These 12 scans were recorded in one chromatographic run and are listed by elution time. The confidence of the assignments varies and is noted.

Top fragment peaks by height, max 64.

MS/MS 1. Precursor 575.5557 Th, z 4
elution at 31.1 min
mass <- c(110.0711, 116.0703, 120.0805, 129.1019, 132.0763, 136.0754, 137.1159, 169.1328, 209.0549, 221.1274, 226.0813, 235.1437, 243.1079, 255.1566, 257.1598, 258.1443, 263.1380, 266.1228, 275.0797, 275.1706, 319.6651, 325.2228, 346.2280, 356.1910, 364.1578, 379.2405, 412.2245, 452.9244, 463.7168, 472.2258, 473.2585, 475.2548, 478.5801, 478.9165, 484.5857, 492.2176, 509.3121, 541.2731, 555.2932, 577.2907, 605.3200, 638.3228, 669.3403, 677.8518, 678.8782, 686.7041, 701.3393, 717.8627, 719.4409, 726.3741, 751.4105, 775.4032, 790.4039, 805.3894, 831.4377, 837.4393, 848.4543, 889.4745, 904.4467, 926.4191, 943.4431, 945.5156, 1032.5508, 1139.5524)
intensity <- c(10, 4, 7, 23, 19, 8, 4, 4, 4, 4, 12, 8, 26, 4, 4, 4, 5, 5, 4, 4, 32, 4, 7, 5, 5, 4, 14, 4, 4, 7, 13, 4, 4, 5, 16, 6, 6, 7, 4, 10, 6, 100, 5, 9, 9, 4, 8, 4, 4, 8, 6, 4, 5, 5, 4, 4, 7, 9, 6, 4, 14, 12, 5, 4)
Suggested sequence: NQLNKETDPVKSPPLPEHQK (firm, 99%)
Source protein: Chromosome alignment-maintaining phosphoprotein 1 (CHAMP1, Q96JM3)
Marked peaks: immonium H at 110.0711, y(1)-18 at 129.1019, b(2)-17 at 226.0813, b(2) at 243.1079, y(2)-18 at 257.1598, y(2)-17 at 258.1443, int HQ at 266.1228, y(2) at 275.1706, y(5)^2+ at 319.6651, int PVK at 325.2228, b(3) at 356.1910, int PEH at 364.1578, y(3) at 412.2245, y(12)^3+ at 452.9244, b(8)-17^2+ at 463.7168, b(8)^2+ at 472.2258, y(8)^2+ at 473.2585, b(13)^3+ at 484.5857, int PEHQ at 492.2176, y(4) at 541.2731, y(5) at 638.3228, b(12)-17^2+ at 669.3403, b(12)^2+ at 677.8518, y(12)^2+ at 678.8782, b(13)-17^2+ at 717.8627, b(13)^2+ at 726.3741, y(6) at 751.4105, b(15)^2+ at 831.4377, y(7) at 848.4543, b(8)-17 at 926.4191, b(8) at 943.4431, y(8) at 945.5156, y(9) at 1032.5508, b(10) at 1139.5524

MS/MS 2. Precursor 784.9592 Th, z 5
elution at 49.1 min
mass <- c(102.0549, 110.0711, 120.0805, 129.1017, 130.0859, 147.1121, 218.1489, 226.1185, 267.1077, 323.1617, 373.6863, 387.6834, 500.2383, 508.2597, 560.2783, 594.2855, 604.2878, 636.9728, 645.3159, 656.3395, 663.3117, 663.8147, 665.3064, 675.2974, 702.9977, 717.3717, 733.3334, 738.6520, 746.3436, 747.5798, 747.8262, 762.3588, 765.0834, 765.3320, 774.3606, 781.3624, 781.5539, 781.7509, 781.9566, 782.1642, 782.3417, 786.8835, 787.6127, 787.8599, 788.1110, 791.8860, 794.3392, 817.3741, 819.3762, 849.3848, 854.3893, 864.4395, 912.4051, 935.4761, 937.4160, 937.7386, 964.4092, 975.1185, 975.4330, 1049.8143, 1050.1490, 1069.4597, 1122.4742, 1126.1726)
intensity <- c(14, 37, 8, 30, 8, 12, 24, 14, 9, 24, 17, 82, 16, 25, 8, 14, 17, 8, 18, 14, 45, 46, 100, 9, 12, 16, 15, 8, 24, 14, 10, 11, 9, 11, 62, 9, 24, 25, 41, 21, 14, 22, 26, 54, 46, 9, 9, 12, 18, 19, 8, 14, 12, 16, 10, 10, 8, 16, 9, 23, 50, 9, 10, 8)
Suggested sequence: DRVHHEPQLSDKVHNDAQSFDYDHDAFLGAEEAK (good, 90%)
Source protein: Calumenin (CALU, O43852)
Marked peaks: immonium E at 102.0549, immonium H at 110.0711, immonium F at 120.0805, y(1)-18 at 129.1017, y(1)-17 at 130.0859, y(1) at 147.1121, y(2) at 218.1489, b(5)^2+ at 323.1617, b(6)^2+ at 387.6834, b(8)^2+ at 500.2383, b(4) at 508.2597, b(14)^3+ at 560.2783, y(11)^2+ at 594.2855, y(6) at 604.2878, b(5) at 645.3159, b(18)^3+ at 702.9977, y(7) at 717.3717, y(13)^2+ at 733.3334, b(6) at 774.3606, prec-18^5+ at 781.3624, prec-17^5+ at 781.5539, prec-17^5+ 13C at 781.7509, prec-17^5+ 13C2 at 781.9566, prec-17^5+ 13C3 at 782.1642, b(21)^3+ at 819.3762, b(7)-17 at 854.3893, y(8) at 864.4395, y(9) at 935.4761, y(28)^3+ at 1049.8143, y(28)^3+ 13C at 1050.1490

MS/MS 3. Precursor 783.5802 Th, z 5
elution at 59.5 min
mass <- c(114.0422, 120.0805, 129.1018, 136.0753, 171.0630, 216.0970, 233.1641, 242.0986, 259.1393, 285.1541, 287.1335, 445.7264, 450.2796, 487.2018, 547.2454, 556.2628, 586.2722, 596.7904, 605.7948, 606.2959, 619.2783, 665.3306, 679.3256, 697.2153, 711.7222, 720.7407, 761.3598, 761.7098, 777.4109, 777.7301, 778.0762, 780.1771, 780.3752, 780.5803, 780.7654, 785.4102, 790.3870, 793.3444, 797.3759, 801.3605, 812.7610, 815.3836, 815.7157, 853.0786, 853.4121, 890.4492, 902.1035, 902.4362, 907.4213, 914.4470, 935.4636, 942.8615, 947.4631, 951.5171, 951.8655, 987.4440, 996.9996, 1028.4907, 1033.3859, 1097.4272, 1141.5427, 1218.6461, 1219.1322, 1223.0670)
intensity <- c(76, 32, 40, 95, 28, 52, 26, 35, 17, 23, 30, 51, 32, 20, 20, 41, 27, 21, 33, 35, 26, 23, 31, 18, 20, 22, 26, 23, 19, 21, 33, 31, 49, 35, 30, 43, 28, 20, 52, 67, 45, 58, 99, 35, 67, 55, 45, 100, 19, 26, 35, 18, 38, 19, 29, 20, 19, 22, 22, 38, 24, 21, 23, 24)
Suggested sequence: EGLKHISEGC[+57.0215]VFIYC[+57.0215]QVGEKPYWKDPNNDFRK (good, 90%)
Source protein: Thioredoxin domain-containing protein 17 (TXNDC17, Q9BRA2)
Marked peaks: immonium F at 120.0805, y(1)-18 at 129.1018, immonium Y at 136.0753, int QVG at 285.1541, y(7)^2+ at 445.7264, y(3) at 450.2796, b(10)^2+ at 556.2628, b(11)-18^2+ at 596.7904, b(11)^2+ at 605.7948, b(11)^2+ 13C at 606.2959, b(12)^2+ at 679.3256, prec-17^5+ at 780.1771, prec-17^5+ 13C at 780.3752, prec-17^5+ 13C2 at 780.5803, y(12)^2+ at 790.3870, y(19)^3+ at 815.3836, y(19)^3+ 13C at 815.7157, y(20)^3+ at 853.0786, y(20)^3+ 13C at 853.4121, y(7) at 890.4492, y(21)^3+ at 902.1035, y(21)^3+ 13C at 902.4362, y(15)^2+ at 947.4631, y(16)^2+ at 996.9996

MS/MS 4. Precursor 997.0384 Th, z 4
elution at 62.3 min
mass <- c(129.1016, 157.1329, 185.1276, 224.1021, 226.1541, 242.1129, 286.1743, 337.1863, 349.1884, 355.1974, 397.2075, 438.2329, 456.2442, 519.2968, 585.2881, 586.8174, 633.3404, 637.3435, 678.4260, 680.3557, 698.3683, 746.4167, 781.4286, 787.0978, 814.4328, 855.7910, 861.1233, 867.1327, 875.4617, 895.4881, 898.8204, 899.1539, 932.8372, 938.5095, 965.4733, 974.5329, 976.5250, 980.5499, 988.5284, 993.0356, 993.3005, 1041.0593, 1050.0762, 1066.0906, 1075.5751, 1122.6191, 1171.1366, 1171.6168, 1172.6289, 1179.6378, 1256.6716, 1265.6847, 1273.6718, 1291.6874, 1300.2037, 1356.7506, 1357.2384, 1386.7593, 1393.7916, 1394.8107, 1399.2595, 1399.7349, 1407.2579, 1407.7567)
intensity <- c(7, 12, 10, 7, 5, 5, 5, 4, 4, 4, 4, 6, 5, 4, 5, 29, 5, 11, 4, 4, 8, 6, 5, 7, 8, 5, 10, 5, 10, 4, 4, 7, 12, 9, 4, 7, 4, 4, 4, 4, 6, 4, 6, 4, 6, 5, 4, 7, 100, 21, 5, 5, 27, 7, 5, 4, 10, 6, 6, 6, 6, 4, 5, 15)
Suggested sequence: ALTESTLPKPVQKPPKSNVNNNPGSITPTVELNGLAMK (good, 90%)
Source protein: Double-stranded RNA-binding protein Staufen homolog 2 (STAU2, Q9NUL3)
Marked peaks: y(1)-18 at 129.1016, a(2) at 157.1329, b(2) at 185.1276, int PGS-18 at 224.1021, int PK at 226.1541, int PGS at 242.1129, b(3) at 286.1743, y(3) at 349.1884, int PGSI at 355.1974, b(4)-18 at 397.2075, y(8)^2+ at 438.2329, int VELN at 456.2442, y(5) at 519.2968, b(6)-18 at 585.2881, y(11)^2+ at 586.8174, y(6) at 633.3404, y(12)^2+ at 637.3435, int PKPVQK at 678.4260, b(7)-18 at 698.3683, y(7) at 746.4167, y(16)^2+ at 814.4328, b(25)^3+ at 867.1327, y(8) at 875.4617, b(27)^3+ at 938.5095, y(9) at 974.5329, y(10) at 1075.5751, b(21)^2+ at 1122.6191, b(22)-17^2+ at 1171.1366, y(11) at 1172.6289, b(22)^2+ at 1179.6378, b(24)^2+ at 1256.6716, b(12) at 1265.6847, y(12) at 1273.6718, b(25)-17^2+ at 1291.6874, b(25)^2+ at 1300.2037, b(26)^2+ at 1356.7506, y(13) at 1386.7593, b(13) at 1393.7916, b(27)^2+ at 1407.2579, b(27)^2+ 13C at 1407.7567

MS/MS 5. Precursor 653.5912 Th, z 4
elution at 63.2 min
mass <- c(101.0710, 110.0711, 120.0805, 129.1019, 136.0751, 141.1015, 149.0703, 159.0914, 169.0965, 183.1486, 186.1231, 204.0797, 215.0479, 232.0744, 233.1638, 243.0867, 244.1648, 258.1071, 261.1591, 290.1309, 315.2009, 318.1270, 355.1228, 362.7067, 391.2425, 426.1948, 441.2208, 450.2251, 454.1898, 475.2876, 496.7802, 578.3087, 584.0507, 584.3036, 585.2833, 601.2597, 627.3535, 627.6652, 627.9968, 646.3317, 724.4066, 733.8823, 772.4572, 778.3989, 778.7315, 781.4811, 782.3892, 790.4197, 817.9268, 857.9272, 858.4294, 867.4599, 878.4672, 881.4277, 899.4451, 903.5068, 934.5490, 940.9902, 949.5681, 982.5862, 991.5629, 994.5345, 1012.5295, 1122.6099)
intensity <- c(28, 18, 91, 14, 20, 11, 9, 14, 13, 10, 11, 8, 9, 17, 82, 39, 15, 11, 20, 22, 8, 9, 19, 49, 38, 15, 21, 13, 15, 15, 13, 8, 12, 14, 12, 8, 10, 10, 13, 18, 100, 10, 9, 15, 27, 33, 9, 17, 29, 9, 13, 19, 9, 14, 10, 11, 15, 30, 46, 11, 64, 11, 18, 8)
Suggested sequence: FIQENVFVAANHN[+0.9840]GSPLSIKEAPK (fair, 70%); alternatively FIQENVFVAAN[+0.9840]HNGSPLSIKEAPK (speculative, 20%)
The fragments leave the site open.
Source protein: Uridine 5'-monophosphate synthase (UMPS, P11172)
Marked peaks, assuming the first: immonium Q at 101.0710, immonium H at 110.0711, immonium F at 120.0805, y(1)-18 at 129.1019, a(2) at 233.1638, y(2) at 244.1648, b(2) at 261.1591, y(3) at 315.2009, y(18)^3+ at 627.6652, y(18)^3+ 13C at 627.9968, y(7) at 772.4572, y(16)^2+ at 817.9268, y(17)^2+ at 867.4599, y(18)^2+ at 940.9902, y(9) at 982.5862

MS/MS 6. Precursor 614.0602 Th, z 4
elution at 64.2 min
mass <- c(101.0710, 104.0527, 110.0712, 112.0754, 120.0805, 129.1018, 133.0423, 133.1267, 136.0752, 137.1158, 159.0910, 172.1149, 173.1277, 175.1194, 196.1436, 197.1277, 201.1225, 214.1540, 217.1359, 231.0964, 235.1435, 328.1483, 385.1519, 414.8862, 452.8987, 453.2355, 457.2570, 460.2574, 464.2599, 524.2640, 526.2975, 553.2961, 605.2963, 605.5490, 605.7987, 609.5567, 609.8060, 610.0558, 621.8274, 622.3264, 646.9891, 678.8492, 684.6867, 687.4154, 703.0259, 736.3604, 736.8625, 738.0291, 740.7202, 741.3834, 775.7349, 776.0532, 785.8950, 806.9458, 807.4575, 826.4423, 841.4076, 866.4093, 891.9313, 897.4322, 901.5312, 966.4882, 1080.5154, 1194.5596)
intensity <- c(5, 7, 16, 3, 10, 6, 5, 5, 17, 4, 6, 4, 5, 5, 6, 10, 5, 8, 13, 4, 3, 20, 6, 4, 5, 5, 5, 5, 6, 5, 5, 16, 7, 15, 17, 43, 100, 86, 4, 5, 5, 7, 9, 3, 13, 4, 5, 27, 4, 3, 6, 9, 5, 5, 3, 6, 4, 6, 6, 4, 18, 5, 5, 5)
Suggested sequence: QLC[+57.0215]LRPDVDNHWALRDFAAR (firm, 99%)
Source protein: Transcription initiation factor TFIID subunit 6 (TAF6, P49848)
Marked peaks: a(1) at 101.0710, immonium H at 110.0712, immonium F at 120.0805, immonium C(cam) at 133.0423, immonium W at 159.0910, y(1) at 175.1194, a(2) at 214.1540, b(3)-17 at 385.1519, y(10)^3+ at 414.8862, y(11)^3+ at 452.8987, y(11)^3+ 13C at 453.2355, y(8)^2+ at 460.2574, y(4) at 464.2599, y(13)^3+ at 524.2640, y(9)^2+ at 553.2961, prec-18^4+ at 609.5567, prec-17^4+ at 609.8060, prec-17^4+ 13C at 610.0558, y(10)^2+ at 621.8274, y(10)^2+ 13C at 622.3264, y(16)^3+ at 646.9891, y(11)^2+ at 678.8492, y(17)^3+ at 684.6867, y(12)^2+ at 736.3604, y(12)^2+ 13C at 736.8625, y(18)^3+ at 738.0291, y(13)^2+ at 785.8950, b(7)-17 at 866.4093, y(15)^2+ at 891.9313, b(9)-17 at 1080.5154, b(10)-17 at 1194.5596

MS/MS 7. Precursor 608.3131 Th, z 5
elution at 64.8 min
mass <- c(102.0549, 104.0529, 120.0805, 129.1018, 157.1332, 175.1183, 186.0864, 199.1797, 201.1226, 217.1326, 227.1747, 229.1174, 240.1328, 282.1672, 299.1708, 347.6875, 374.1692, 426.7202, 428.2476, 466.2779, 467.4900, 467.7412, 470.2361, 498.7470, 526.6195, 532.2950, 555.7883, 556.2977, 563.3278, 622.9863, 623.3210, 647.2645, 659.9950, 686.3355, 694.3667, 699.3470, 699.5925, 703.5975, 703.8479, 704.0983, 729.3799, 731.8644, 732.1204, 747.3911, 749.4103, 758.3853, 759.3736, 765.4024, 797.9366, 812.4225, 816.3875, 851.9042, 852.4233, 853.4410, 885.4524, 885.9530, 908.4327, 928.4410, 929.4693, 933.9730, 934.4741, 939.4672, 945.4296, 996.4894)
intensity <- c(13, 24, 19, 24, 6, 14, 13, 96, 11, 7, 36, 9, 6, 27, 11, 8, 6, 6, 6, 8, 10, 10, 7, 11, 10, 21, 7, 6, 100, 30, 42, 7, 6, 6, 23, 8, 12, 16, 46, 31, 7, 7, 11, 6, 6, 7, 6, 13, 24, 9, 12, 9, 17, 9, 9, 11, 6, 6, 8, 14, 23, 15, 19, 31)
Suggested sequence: LLANLKEMEEPFEKQQIGSSAMPYKR (good, 90%)
Source protein: Adenylosuccinate lyase (ADSL, P30566)
Marked peaks: immonium E at 102.0549, immonium M at 104.0529, immonium F at 120.0805, y(1) at 175.1183, int AN at 186.0864, a(2) at 199.1797, b(2) at 227.1747, y(4)^2+ at 282.1672, int LAN at 299.1708, y(5)^2+ at 347.6875, int EPF at 374.1692, y(7)^2+ at 426.7202, y(3) at 466.2779, y(8)^2+ at 470.2361, y(9)^2+ at 498.7470, y(4) at 563.3278, y(16)^3+ at 622.9863, y(16)^3+ 13C at 623.3210, y(5) at 694.3667, b(19)^3+ at 729.3799, y(13)^2+ at 747.3911, b(20)^3+ at 758.3853, y(6) at 765.4024, y(15)^2+ at 885.4524, y(15)^2+ 13C at 885.9530, y(16)^2+ at 933.9730, y(16)^2+ 13C at 934.4741, y(8) at 939.4672, y(9) at 996.4894

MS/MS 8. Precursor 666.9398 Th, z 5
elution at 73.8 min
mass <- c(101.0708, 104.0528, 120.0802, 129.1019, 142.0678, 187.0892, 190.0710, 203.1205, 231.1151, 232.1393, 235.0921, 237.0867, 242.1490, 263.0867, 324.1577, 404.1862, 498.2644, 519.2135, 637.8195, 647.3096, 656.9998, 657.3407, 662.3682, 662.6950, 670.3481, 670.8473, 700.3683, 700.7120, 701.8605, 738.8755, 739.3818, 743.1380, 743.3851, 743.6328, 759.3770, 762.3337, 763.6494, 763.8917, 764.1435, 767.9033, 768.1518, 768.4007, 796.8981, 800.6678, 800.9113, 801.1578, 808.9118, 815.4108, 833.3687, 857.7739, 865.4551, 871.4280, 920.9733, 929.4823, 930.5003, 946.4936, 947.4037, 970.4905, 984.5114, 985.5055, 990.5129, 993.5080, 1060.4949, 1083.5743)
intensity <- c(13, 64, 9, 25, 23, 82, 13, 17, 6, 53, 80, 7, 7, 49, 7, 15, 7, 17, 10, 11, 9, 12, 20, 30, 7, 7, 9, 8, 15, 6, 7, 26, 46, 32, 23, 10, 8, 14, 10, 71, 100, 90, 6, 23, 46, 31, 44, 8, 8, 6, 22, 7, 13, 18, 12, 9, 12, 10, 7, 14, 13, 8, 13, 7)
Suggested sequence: MMVGNNLKDTQLQQIVDKTIINADKDGDGR (firm, 99%)
Source protein: Calcineurin subunit B type 1 (PPP3R1, P63098)
Marked peaks: immonium Q at 101.0708, immonium M at 104.0528, y(2) at 232.1393, a(2) at 235.0921, b(2) at 263.0867, y(6)^2+ at 324.1577, y(4) at 404.1862, int QLQQ at 498.2644, y(5) at 519.2135, y(12)^2+ at 637.8195, y(6) at 647.3096, y(19)^3+ at 700.3683, y(13)^2+ at 701.8605, y(14)^2+ at 759.3770, y(7) at 762.3337, y(15)^2+ at 808.9118, y(8) at 833.3687, y(23)^3+ at 857.7739, y(16)^2+ at 865.4551, y(17)-17^2+ at 920.9733, y(17)^2+ at 929.4823, y(9) at 947.4037, y(18)-18^2+ at 984.5114, y(27)^3+ at 990.5129, y(18)^2+ at 993.5080, y(10) at 1060.4949

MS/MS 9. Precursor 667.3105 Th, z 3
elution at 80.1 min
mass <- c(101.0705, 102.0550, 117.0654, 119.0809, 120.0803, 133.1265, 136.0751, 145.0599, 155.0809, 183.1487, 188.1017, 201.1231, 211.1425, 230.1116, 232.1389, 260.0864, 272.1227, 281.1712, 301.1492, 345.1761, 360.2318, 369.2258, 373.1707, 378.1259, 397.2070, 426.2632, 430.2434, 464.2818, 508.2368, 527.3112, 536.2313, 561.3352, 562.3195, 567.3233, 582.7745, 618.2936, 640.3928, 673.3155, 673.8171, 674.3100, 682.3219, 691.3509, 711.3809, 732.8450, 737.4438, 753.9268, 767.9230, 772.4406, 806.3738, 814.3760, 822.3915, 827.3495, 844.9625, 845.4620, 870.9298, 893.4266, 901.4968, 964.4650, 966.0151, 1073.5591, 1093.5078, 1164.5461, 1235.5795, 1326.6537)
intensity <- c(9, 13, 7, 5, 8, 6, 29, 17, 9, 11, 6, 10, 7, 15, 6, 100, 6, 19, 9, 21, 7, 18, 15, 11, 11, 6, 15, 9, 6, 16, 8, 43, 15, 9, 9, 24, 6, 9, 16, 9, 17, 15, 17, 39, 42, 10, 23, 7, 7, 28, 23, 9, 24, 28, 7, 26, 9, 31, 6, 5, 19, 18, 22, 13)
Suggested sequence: SGDLYTQAAEAAMEAMKGR (firm, 99%)
Source protein: Eukaryotic elongation factor 2 kinase (EEF2K, O00418)
Marked peaks: immonium Q at 101.0705, immonium E at 102.0550, a(2) at 117.0654, immonium Y at 136.0751, b(2) at 145.0599, int TQ at 230.1116, y(2) at 232.1389, b(3) at 260.0864, int AAE at 272.1227, int TQA at 301.1492, a(4) at 345.1761, y(3) at 360.2318, b(4) at 373.1707, a(5) at 508.2368, b(5) at 536.2313, y(11)^2+ at 582.7745, y(12)^2+ at 618.2936, y(13)-18^2+ at 673.3155, y(13)^2+ at 682.3219, y(6) at 691.3509, y(14)^2+ at 732.8450, y(15)^2+ at 814.3760, y(7) at 822.3915, y(8) at 893.4266, y(9) at 964.4650, y(10) at 1093.5078, y(11) at 1164.5461, y(12) at 1235.5795

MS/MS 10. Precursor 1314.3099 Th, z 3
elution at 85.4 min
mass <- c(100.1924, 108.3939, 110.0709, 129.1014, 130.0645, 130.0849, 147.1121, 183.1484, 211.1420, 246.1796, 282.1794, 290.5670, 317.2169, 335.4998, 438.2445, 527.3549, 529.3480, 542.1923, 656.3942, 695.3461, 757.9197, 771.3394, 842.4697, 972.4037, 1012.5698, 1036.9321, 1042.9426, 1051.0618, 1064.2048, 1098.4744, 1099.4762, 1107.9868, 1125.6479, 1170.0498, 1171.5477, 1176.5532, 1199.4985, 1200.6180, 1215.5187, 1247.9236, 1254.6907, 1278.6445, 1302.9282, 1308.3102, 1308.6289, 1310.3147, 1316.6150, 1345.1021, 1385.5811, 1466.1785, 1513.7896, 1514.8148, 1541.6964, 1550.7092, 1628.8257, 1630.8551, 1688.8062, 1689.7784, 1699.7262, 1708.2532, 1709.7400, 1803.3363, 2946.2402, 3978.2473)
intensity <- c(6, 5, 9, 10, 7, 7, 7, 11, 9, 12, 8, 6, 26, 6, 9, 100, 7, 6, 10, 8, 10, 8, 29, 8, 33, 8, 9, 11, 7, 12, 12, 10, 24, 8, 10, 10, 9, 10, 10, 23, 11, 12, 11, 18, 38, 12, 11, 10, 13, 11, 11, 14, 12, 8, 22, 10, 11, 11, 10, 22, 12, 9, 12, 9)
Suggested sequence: AKHTQENC[+57.0215]ETWGVNGETGTLVDMKELGIWEPLAVK (good, 90%)
Source protein: T-complex protein 1 subunit gamma (CCT3, P49368)
Marked peaks: immonium H at 110.0709, y(1)-18 at 129.1014, y(1)-17 at 130.0849, y(1) at 147.1121, int PL-28 at 183.1484, int PL at 211.1420, y(2) at 246.1796, int PLA at 282.1794, y(3) at 317.2169, b(4) at 438.2445, y(5) at 527.3549, y(6) at 656.3942, b(6) at 695.3461, b(13)^2+ at 771.3394, y(7) at 842.4697, y(9) at 1012.5698, b(9) at 1098.4744, b(9) 13C at 1099.4762, y(10) at 1125.6479, b(10) at 1199.4985, y(22)^2+ at 1200.6180, y(33)^3+ at 1247.9236, y(11) at 1254.6907, y(24)^2+ at 1278.6445, prec-18^3+ at 1308.3102, prec-17^3+ at 1308.6289, b(11) at 1385.5811, b(13) at 1541.6964

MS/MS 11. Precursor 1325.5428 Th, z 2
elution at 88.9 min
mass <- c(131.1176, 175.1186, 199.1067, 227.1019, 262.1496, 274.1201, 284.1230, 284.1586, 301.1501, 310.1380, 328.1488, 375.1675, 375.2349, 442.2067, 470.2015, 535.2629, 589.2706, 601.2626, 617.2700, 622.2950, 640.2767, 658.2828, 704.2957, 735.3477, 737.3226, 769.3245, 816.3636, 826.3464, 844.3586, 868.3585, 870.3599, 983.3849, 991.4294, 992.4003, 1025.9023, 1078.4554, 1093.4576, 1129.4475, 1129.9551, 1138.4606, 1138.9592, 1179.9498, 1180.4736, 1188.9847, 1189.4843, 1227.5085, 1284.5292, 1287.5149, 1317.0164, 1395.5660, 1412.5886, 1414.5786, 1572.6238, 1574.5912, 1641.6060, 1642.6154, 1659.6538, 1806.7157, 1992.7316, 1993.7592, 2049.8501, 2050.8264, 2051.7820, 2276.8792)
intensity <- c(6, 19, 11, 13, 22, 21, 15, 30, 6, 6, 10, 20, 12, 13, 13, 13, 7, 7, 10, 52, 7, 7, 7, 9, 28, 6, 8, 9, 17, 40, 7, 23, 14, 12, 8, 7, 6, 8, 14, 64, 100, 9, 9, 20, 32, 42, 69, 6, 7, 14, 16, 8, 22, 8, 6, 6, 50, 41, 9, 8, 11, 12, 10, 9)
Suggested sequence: LC[+57.0215]TPEGWFSC[+57.0215]QGPFDMDSC[+57.0215]LSR (firm, 99%)
Source protein: DNA fragmentation factor subunit beta (DFFB, O76075)
Marked peaks: y(1) at 175.1186, int TP at 199.1067, int PE at 227.1019, y(2) at 262.1496, b(2) at 274.1201, int PEG at 284.1230, int TPE-18 at 310.1380, int TPE at 328.1488, b(3) at 375.1675, y(3) at 375.2349, int PEGW at 470.2015, y(4) at 535.2629, b(5) at 601.2626, int PEGWF at 617.2700, y(5) at 622.2950, b(6)-18 at 640.2767, b(6) at 658.2828, int PEGWFS at 704.2957, y(6) at 737.3226, a(7) at 816.3636, b(7)-18 at 826.3464, b(7) at 844.3586, y(7) at 868.3585, y(8) at 983.3849, b(8) at 991.4294, b(9) at 1078.4554, y(19)-18^2+ at 1129.4475, y(19)-17^2+ at 1129.9551, y(19)^2+ at 1138.4606, y(19)^2+ 13C at 1138.9592, y(20)-17^2+ at 1180.4736, y(20)^2+ at 1188.9847, y(20)^2+ 13C at 1189.4843, y(10) at 1227.5085, y(11) at 1284.5292, prec-17^2+ at 1317.0164, y(12)-17 at 1395.5660, y(12) at 1412.5886, y(13) at 1572.6238, y(14)-17 at 1642.6154, y(14) at 1659.6538, y(15) at 1806.7157

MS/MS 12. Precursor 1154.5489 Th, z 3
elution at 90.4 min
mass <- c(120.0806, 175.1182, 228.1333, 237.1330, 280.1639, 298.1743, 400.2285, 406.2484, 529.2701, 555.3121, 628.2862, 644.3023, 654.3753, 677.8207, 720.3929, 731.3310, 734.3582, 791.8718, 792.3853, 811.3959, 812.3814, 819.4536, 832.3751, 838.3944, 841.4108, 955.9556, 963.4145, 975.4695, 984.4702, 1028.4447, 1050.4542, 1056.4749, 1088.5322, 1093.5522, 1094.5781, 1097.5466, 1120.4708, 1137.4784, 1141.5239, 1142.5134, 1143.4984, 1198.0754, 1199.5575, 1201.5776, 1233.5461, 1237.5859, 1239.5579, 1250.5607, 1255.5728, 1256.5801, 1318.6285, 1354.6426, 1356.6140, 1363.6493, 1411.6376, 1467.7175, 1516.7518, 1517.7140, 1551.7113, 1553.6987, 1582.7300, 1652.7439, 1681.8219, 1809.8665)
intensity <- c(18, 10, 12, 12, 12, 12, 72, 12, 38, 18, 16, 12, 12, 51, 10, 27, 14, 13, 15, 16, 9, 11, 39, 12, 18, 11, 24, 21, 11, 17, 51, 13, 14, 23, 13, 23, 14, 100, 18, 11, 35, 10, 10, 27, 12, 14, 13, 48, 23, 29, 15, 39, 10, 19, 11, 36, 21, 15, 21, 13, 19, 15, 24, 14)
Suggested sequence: HVLSTGTDGC[+57.0215]LNVIDVQTGMLISSMTSDEPQR (firm, 99%)
Source protein: Protein FAN (NSMAF, Q92636)
Marked peaks: y(1) at 175.1182, int LN at 228.1333, b(2) at 237.1330, y(3) at 400.2285, y(4) at 529.2701, b(12)^2+ at 628.2862, y(5) at 644.3023, b(13)^2+ at 677.8207, y(6) at 731.3310, b(14)^2+ at 734.3582, b(15)^2+ at 791.8718, b(8) at 811.3959, y(7) at 832.3751, b(16)^2+ at 841.4108, b(18)^2+ at 955.9556, y(8) at 963.4145, b(19)-18^2+ at 975.4695, b(19)^2+ at 984.4702, b(10) at 1028.4447, y(9) at 1050.4542, b(21)-18^2+ at 1097.5466, y(10)-17 at 1120.4708, y(10) at 1137.4784, b(11) at 1141.5239, b(23)-17^2+ at 1198.0754, y(11)-17 at 1233.5461, y(11) at 1250.5607, b(12) at 1255.5728, b(12) 13C at 1256.5801, b(13) at 1354.6426, y(12) at 1363.6493, b(14) at 1467.7175, y(14) at 1551.7113, b(15) at 1582.7300, y(15) at 1652.7439, b(16) at 1681.8219, b(17) at 1809.8665

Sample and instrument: This one is from Homo sapiens. Sample conditions: extract: whole proteome; method: triplex SILAC (light/medium/heavy), basic reversed-phase fractionation, Q Exactive; silac mix: light lenalidomide 1 uM, medium lenalidomide 10 uM, heavy DMSO; fraction: 17. Proteins were digested with trypsin. Fragment ions were generated by HCD.